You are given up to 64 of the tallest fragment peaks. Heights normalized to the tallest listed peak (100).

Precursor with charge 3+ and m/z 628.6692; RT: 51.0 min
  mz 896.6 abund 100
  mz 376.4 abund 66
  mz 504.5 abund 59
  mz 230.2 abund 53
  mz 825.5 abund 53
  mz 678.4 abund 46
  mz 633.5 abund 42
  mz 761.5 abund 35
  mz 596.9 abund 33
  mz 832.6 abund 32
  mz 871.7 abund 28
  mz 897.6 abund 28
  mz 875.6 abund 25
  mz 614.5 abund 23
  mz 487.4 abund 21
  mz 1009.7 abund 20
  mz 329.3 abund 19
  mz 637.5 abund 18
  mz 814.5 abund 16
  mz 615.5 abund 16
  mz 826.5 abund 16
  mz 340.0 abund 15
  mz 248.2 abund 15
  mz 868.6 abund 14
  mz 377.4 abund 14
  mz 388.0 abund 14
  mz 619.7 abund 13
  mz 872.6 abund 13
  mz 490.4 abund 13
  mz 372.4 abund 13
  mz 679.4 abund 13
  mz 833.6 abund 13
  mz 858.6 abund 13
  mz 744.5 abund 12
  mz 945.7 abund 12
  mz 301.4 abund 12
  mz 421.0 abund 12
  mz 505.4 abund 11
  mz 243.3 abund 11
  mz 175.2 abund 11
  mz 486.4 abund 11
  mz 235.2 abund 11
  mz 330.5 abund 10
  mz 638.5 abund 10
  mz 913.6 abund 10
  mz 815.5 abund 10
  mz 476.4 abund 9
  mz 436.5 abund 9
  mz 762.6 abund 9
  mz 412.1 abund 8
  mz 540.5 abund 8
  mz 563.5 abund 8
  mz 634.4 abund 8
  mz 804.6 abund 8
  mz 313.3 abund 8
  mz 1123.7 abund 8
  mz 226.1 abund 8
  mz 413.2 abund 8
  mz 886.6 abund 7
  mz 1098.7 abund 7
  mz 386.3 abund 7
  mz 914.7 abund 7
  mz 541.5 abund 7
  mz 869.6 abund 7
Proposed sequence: (tmt)-VM(ox)SDFAINQEQK(tmt)
Confidence: firm
Modified residues: a TMT 6/10/11-plex tag on the N-terminus, oxidation on M2 and a TMT 6/10/11-plex tag on K12; Precursor error: -0.4 ppm; Matched intensity: 53%; Bonds covered: 11 of 11; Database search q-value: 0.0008; Organism: Homo sapiens; Residues whose order the peaks leave open: none
Fragment matches: {"y1+": 376.4, "y2+": 504.5, "y3+": 633.5, "y4+": 761.5, "y5+": 875.6, "b1+": 329.3, "b2+": 476.4, "b3+": 563.5, "b4+": 678.4, "b5+": 825.5, "b6+": 896.6, "b7+": 1009.7, "b8+": 1123.7, "y2-NH3+": 487.4, "y4-NH3+": 744.5, "y5-NH3+": 858.6, "a1+": 301.4, "y1+ isotope": 377.4, "y3+ isotope": 634.4, "b4+ isotope": 679.4, "y4+ isotope": 762.6, "b5+ isotope": 826.5, "b6+ isotope": 897.6}

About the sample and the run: The sample was prepared from Homo sapiens. The digesting enzyme was trypsin. Mass spectrometer: Orbitrap Fusion. Fragmentation method: HCD. Fragments were measured at unit resolution, so match them within 0.5 m/z.